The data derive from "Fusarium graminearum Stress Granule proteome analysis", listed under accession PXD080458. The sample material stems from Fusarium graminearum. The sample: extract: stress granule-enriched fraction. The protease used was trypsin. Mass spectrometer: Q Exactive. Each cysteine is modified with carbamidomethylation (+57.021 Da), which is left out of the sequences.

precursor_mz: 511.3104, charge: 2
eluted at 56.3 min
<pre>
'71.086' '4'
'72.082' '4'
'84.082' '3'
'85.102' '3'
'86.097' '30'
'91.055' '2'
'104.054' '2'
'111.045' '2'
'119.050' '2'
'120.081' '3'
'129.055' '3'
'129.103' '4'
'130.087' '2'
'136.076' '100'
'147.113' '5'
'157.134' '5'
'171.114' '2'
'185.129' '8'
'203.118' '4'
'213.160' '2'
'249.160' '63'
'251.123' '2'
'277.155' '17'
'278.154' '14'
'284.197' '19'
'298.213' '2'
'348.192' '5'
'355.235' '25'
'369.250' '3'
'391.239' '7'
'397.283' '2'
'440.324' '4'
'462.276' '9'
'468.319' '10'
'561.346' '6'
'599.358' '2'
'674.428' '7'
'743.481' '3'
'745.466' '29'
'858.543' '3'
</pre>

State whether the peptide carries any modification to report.
No reportable modification.

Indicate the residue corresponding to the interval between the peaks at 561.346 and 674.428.
It works out to 113.082, which fits leucine or isoleucine (L/I) (residue mass 113.084).

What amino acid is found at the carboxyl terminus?
Lysine, written K.

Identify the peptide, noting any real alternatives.
  YLALVAIMK (confident)

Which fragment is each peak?
72.082 -> immonium V | 84.082 -> immonium K-NH3 | 86.097 -> immonium L/I | 104.054 -> immonium M | 129.103 -> y1-H2O | 130.087 -> y1-NH3 | 136.076 -> immonium Y | 147.113 -> y1 | 157.134 -> internal LA-CO | 171.114 -> internal VA | 185.129 -> internal LA | 213.160 -> internal LV | 249.160 -> a2 | 277.155 -> b2 | 278.154 -> y2 | 284.197 -> internal ALV | 298.213 -> internal LAL | 348.192 -> b3 | 355.235 -> internal ALVA | 391.239 -> y3 | 397.283 -> internal LALV | 462.276 -> y4 | 561.346 -> y5 | 674.428 -> y6 | 745.466 -> y7 | 858.543 -> y8